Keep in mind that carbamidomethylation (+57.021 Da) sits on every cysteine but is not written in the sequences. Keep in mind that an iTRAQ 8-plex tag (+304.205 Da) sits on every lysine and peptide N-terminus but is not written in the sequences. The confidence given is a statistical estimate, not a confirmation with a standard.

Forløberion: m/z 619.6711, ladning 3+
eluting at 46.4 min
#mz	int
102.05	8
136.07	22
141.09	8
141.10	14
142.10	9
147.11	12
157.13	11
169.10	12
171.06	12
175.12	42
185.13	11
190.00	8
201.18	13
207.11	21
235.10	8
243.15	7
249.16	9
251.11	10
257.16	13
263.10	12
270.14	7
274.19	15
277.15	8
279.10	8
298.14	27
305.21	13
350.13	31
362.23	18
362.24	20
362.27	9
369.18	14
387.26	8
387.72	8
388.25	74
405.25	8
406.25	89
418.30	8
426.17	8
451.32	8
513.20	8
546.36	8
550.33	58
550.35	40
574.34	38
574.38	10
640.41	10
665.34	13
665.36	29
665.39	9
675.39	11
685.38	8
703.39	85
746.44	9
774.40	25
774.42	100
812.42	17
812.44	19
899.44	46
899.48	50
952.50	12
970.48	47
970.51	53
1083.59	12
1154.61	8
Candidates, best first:
1) TPAEALASFDYIVR | near certain
Modified residues: only the fixed ones | Formula: C78[13C]7H133N20[15N]O25 | Calculated monoisotopic mass: 1855.9987 Da | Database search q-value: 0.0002 | Observed mass: 1855.991 Da | Stretches of unproven order: P2-A3
Peak assignments: 774.42 b5, 406.25 b1, 703.39 b4, 550.33 y4, 970.51 y8, 899.48 y7, 175.12 y1, 574.34 b3, 350.13 internal SFD, 665.36 y5, 298.14 internal PAE, 136.07 imm(Y), 812.42 y6, 274.19 y2, 141.10 internal PA-CO, 257.16 y2-NH3, 305.21 whole tag, 952.50 y8-H2O, 169.10 internal PA, 263.10 internal FD, 1083.59 y9, 675.39 a4, 185.13 internal AL, 249.16 internal YI-CO, 546.36 a3, 387.26 y3, 277.15 internal YI, 426.17 internal FDY, 513.20 internal SFDY, 1154.61 y10, 685.38 b4-H2O

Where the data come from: In terms of species, the sample is from Mus musculus. An isogenic pair of normal and Ras-transformed NIH-3T3 mouse fibroblasts was used to test how three chemically different Hsp90 inhibitors (geldanamycin, PU-H71, pochoxime A) change the proteome, and whether transformed cells are more sensitive. Cells were treated at IC25 doses or with DMSO for 24 h, and the eight conditions were multiplexed with iTRAQ 8-plex in three biological experiments, each fractionated before LC-MS/MS. The sample: material: cultured fibroblast cells; time: 24 h treatment; medium: DMEM with 10% fetal bovine serum; mixed in run: normal NIH-3T3 and Ras-transformed NIH-3T3 cells treated with vehicle (DMSO), geldanamycin, PU-H71 or pochoxime A. Digested with trypsin. The instrument was TripleTOF 5600.